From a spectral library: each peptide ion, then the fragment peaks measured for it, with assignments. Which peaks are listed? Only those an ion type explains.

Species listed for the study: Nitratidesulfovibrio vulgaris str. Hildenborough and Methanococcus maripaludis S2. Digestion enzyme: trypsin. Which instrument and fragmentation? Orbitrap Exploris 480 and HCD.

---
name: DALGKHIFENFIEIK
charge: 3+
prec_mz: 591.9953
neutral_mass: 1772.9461
ms2:
- [102.0556, 10, "imm E"]
- [110.0716, 16, "imm H"]
- [120.0813, 74, "imm F"]
- [129.1026, 47, "y(1)-H2O"]
- [130.0867, 19, "y(1)-NH3"]
- [147.1134, 52, "y(1)"]
- [159.0771, 100, "a(2)"]
- [186.1242, 12, "internal GK"]
- [187.0722, 54, "b(2)"]
- [251.1519, 8, "internal HI"]
- [260.1978, 53, "y(2)"]
- [300.1564, 9, "b(3)"]
- [371.2300, 15, "y(3)-H2O"]
- [389.2412, 20, "y(3)"]
- [436.2704, 17, "internal LGKH"]
- [502.3257, 19, "y(4)"]
- [504.2473, 11, "internal IFEN"]
- [529.9677, 8, "y(13) 3+"]
- [530.3041, 14, "y(13) 3+ iso1"]
- [553.6477, 8, "y(14) 3+"]
- [563.2906, 15, "b(10) 2+"]
- [604.3229, 56, "b(6)-H2O"]
- [622.3336, 24, "b(6)"]
- [636.8266, 20, "b(11) 2+"]
- [645.3505, 37, "y(10) 2+"]
- [649.3948, 15, "y(5)"]
- [729.3961, 14, "y(12)-NH3 2+"]
- [735.4203, 21, "b(7)"]
- [737.9087, 51, "y(12) 2+"]
- [763.4437, 30, "y(6)"]
- [794.4507, 45, "y(13) 2+"]
- [874.4690, 9, "y(7)-H2O"]
- [892.4844, 43, "y(7)"]
- [1039.5491, 60, "y(8)"]
- [1152.6301, 19, "y(9)"]
- [1289.6844, 8, "y(10)"]
Conf.: 99%

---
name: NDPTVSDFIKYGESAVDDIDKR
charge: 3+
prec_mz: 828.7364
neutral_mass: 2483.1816
ms2:
- [171.1129, 11, "internal AV"]
- [175.1193, 12, "y(1)"]
- [181.0974, 11, "internal PT-H2O"]
- [199.1082, 18, "internal PT"]
- [202.0827, 26, "a(2)"]
- [230.0776, 30, "b(2)"]
- [280.1661, 12, "internal PTV-H2O"]
- [298.1770, 5, "internal PTV"]
- [303.2147, 57, "y(2)"]
- [327.1306, 7, "b(3)"]
- [350.1356, 13, "internal SDF"]
- [385.2101, 5, "internal PTVS"]
- [410.1680, 13, "b(4)-H2O"]
- [411.1541, 8, "b(4)-NH3"]
- [418.2423, 5, "y(3)"]
- [428.1797, 6, "b(4)"]
- [430.7297, 5, "y(7) 2+"]
- [463.2202, 8, "internal SDFI"]
- [500.2365, 8, "internal PTVSD"]
- [509.2365, 11, "b(5)-H2O"]
- [509.7628, 6, "y(9) 2+"]
- [527.2429, 6, "b(5)"]
- [531.3242, 11, "y(4)"]
- [646.3538, 18, "y(5)"]
- [684.3293, 9, "y(12) 2+"]
- [748.3755, 21, "y(13) 2+"]
- [752.3801, 100, "y(20) 3+"]
- [761.3807, 31, "y(6)"]
- [804.9150, 9, "y(14) 2+"]
- [860.4514, 23, "y(7)"]
- [878.4534, 17, "y(15) 2+"]
- [931.4868, 11, "y(8)"]
- [935.9686, 18, "y(16) 2+"]
- [970.4837, 5, "y(17)-H2O 2+"]
- [979.4815, 98, "y(17) 2+"]
- [1018.5157, 20, "y(9)"]
- [1029.0171, 46, "y(18) 2+"]
- [1070.5381, 6, "y(19)-H2O 2+"]
- [1071.0209, 5, "y(19)-NH3 2+"]
- [1079.5459, 36, "y(19) 2+"]
- [1119.0656, 8, "y(20)-H2O 2+"]
- [1128.0676, 77, "y(20) 2+"]
- [1147.5563, 8, "y(10)"]
- [1204.5829, 32, "y(11)"]
- [1367.6493, 24, "y(12)"]
- [1495.7417, 10, "y(13)"]
Conf.: 99%

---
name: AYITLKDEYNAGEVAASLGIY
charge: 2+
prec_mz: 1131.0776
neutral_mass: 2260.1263
ms2:
- [136.0763, 15, "imm Y"]
- [143.1184, 18, "internal VA-CO"]
- [171.1132, 17, "internal VA"]
- [182.0815, 10, "y(1)"]
- [201.1246, 7, "internal SL"]
- [207.1137, 12, "a(2)"]
- [235.1083, 30, "b(2)"]
- [258.1097, 7, "internal AGE"]
- [258.1463, 21, "internal SLG"]
- [286.1422, 9, "internal GEV"]
- [295.1658, 12, "y(2)"]
- [329.1836, 15, "internal VAAS"]
- [343.2373, 18, "internal TLK"]
- [348.1932, 16, "b(3)"]
- [352.1882, 8, "y(3)"]
- [357.1773, 9, "internal AGEV"]
- [371.2314, 17, "internal SLGI"]
- [372.1531, 9, "internal NAGE"]
- [431.2297, 19, "b(4)-H2O"]
- [449.2406, 22, "b(4)"]
- [544.3162, 16, "b(5)-H2O"]
- [552.3013, 7, "y(5)"]
- [562.3230, 14, "b(5)"]
- [606.3035, 15, "b(10) 2+"]
- [641.8195, 16, "b(11) 2+"]
- [670.3320, 19, "b(12) 2+"]
- [725.8474, 8, "b(13)-H2O 2+"]
- [726.3404, 20, "b(13)-NH3 2+"]
- [734.8536, 100, "b(13) 2+"]
- [775.8792, 12, "b(14)-NH3 2+"]
- [784.3870, 38, "b(14) 2+"]
- [805.4502, 12, "b(7)"]
- [810.9011, 7, "b(15)-H2O 2+"]
- [811.4087, 9, "b(15)-H2O 2+ iso1"]
- [819.9056, 26, "b(15) 2+"]
- [889.9376, 7, "b(17)-H2O 2+"]
- [890.4273, 8, "b(17)-NH3 2+"]
- [934.4880, 23, "b(8)"]
- [1097.5597, 19, "b(9)"]
- [1211.5933, 16, "b(10)"]
- [1282.6342, 22, "b(11)"]
- [1339.6555, 7, "b(12)"]
- [1468.7050, 37, "b(13)"]
- [1567.7533, 13, "b(14)"]
Conf.: 99%

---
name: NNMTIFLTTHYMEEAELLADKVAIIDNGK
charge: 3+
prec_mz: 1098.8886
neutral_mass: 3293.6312
ms2:
- [129.1023, 27, "y(1)-H2O"]
- [204.1341, 15, "y(2)"]
- [212.0670, 15, "b(2)-NH3"]
- [229.0938, 100, "b(2)"]
- [318.1780, 45, "y(3)"]
- [360.1340, 52, "b(3)"]
- [416.1747, 11, "y(4)-NH3"]
- [433.2046, 35, "y(4)"]
- [443.1711, 57, "b(4)-H2O"]
- [444.1609, 20, "b(4)-NH3"]
- [461.1817, 51, "b(4)"]
- [479.2939, 14, "y(9) 2+"]
- [546.2883, 50, "y(5)"]
- [556.2562, 48, "b(5)-H2O"]
- [572.3246, 10, "y(11) 2+"]
- [574.2645, 11, "b(5)"]
- [628.8705, 12, "y(12) 2+"]
- [659.3776, 25, "y(6)"]
- [685.4115, 15, "y(13) 2+"]
- [704.3117, 12, "b(6)-NH3"]
- [721.3437, 13, "b(6)"]
- [730.4113, 50, "y(7)"]
- [817.3998, 11, "b(7)-NH3"]
- [829.4768, 33, "y(8)"]
- [863.3874, 19, "b(14) 2+"]
- [898.9092, 14, "b(15) 2+"]
- [957.5746, 23, "y(9)"]
- [963.4190, 19, "b(16) 2+"]
- [1072.6017, 31, "y(10)"]
- [1092.8916, 12, "parent-H2O 3+"]
- [1093.2161, 37, "parent-NH3 3+"]
- [1130.0767, 21, "y(20) 2+"]
- [1143.6409, 55, "y(11)"]
- [1180.5983, 29, "y(21) 2+"]
- [1231.1234, 59, "y(22) 2+"]
- [1256.7244, 31, "y(12)"]
- [1287.6683, 49, "y(23) 2+"]
- [1352.6698, 23, "y(24)-NH3 2+"]
- [1361.2040, 84, "y(24) 2+"]
- [1369.8247, 13, "y(13)"]
- [1417.7473, 32, "y(25) 2+"]
- [1459.7542, 10, "y(26)-NH3 2+"]
- [1468.2655, 33, "y(26) 2+"]
Conf.: 99%

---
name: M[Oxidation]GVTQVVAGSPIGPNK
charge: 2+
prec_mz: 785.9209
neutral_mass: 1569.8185
ms2:
- [129.1025, 29, "y(1)-H2O"]
- [147.1132, 4, "y(1)"]
- [205.0646, 25, "b(2)"]
- [212.1036, 6, "internal PN"]
- [230.1143, 8, "internal TQ"]
- [240.1347, 10, "b(3)-CH4SO"]
- [276.1380, 15, "a(3)"]
- [304.1332, 62, "b(3)"]
- [329.1826, 9, "internal VTQ"]
- [341.1832, 5, "y(3)-NH3"]
- [358.2119, 12, "y(3)"]
- [387.1704, 15, "b(4)-H2O"]
- [405.1810, 14, "b(4)"]
- [415.2312, 36, "y(4)"]
- [428.2524, 4, "internal VTQV"]
- [469.2417, 5, "b(5)-CH4SO"]
- [515.2302, 9, "b(5)-H2O"]
- [516.2174, 4, "b(5)-NH3"]
- [533.2395, 14, "b(5)"]
- [568.3094, 9, "b(6)-CH4SO"]
- [604.3140, 8, "a(6)"]
- [608.3389, 3, "y(6)-NH3"]
- [614.2933, 6, "b(6)-H2O"]
- [625.3682, 42, "y(6)"]
- [632.3087, 21, "b(6)"]
- [667.3823, 4, "b(7)-CH4SO"]
- [712.4007, 12, "y(7)"]
- [731.3771, 8, "b(7)"]
- [769.4222, 46, "y(8)"]
- [802.4168, 6, "b(8)"]
- [840.4595, 71, "y(9)"]
- [939.5287, 100, "y(10)"]
- [1038.5970, 49, "y(11)"]
- [1149.6279, 9, "y(12)-NH3"]
- [1166.6559, 25, "y(12)"]
- [1250.6852, 4, "y(13)-NH3"]
- [1267.7035, 57, "y(13)"]
Conf.: 99%